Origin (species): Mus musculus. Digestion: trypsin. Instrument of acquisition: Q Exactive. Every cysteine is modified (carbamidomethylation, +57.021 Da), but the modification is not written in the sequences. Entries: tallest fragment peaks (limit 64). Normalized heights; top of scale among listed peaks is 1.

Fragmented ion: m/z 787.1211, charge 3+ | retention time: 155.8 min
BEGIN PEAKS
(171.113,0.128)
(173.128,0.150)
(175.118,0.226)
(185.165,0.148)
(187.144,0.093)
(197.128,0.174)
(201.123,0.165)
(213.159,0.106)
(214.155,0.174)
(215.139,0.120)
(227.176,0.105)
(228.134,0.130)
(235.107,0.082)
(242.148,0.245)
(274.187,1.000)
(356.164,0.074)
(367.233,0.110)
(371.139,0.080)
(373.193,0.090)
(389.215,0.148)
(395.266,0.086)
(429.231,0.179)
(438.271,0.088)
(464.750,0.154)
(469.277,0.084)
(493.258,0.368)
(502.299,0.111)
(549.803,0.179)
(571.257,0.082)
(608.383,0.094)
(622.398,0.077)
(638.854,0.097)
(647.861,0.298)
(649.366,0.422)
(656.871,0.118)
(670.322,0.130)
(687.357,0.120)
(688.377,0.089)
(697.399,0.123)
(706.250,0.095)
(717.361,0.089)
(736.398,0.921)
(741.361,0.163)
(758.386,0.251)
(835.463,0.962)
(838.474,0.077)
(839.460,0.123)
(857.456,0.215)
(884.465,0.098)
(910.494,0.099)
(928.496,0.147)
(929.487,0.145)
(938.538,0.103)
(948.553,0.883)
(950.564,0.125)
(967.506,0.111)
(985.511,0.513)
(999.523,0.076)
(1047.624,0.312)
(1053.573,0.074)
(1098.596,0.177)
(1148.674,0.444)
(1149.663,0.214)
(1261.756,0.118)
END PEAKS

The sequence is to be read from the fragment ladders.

The precursor appears at m/z 787.1211 with charge 3+; its neutral mass is 2358.341 Da.

Reading the y ions from the C-terminus, with water plus a proton (19.018) as the start:
y1 175.118: +156.100 = R
y2 274.187: +99.069 = V
y3 389.215: +115.028 = D
y4 502.299: +113.084 = L/I
y5 649.366: +147.067 = F
y6 736.398: +87.032 = S
y7 835.463: +99.065 = V
y8 948.553: +113.090 = L/I
y9 1047.624: +99.071 = V
y10 1148.674: +101.050 = T
y11 1261.756: +113.082 = L/I
MH+ exceeds the last y ion by 1097.59, corresponding to an unassigned stretch

b series (read from the N-terminus; start 1.007, a proton):
b2 242.148: +241.141 = a gap (could be L/I + Q, in either order)
b3 373.193: +131.045 = M
b(n) 687.357: +314.164 = a gap (could be K + W, in either order)
b(n) 758.386: +71.029 = A
b(n) 857.456: +99.070 = V
b(n) 928.496: +71.040 = A
b(n) 985.511: +57.015 = G
b(n) 1098.596: +113.085 = L/I

These steps get as far as [gap 241.141]M[gap 314.164]AVAGLLTVLVSFLDVR, leaving the gaps open. Leu and Ile weigh the same, so both are written L.

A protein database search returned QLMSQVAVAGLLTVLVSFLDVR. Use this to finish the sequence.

- QL: calculated 241.143, observed 241.141
- SQV: calculated 314.159, observed 314.164
The whole peptide comes to 2358.334 Da, against 2358.341 measured.

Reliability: high, 99%
Annotated peaks:
internal VA: 171.113
internal TV-CO: 173.128
y1: 175.118
internal VL-CO: 185.165
internal LT-CO: 187.144
internal LT-H2O: 197.128
internal TV: 201.123
internal VL: 213.159
a2: 214.155
internal LT: 215.139
internal LL: 227.176
internal QV: 228.134
internal SF: 235.107
b2: 242.148
y2: 274.187
b3-NH3: 356.164
b3: 373.193
y3: 389.215
y4: 502.299
b5-NH3: 571.257
y5: 649.366
b6-NH3: 670.322
b6: 687.357
y6: 736.398
b7-NH3: 741.361
b7: 758.386
y7: 835.463
b8: 857.456
b9-H2O: 910.494
b9: 928.496
y8: 948.553
y18²⁺: 950.564
b10-H2O: 967.506
b10: 985.511
y9: 1047.624
b11: 1098.596
y10: 1148.674
y11: 1261.756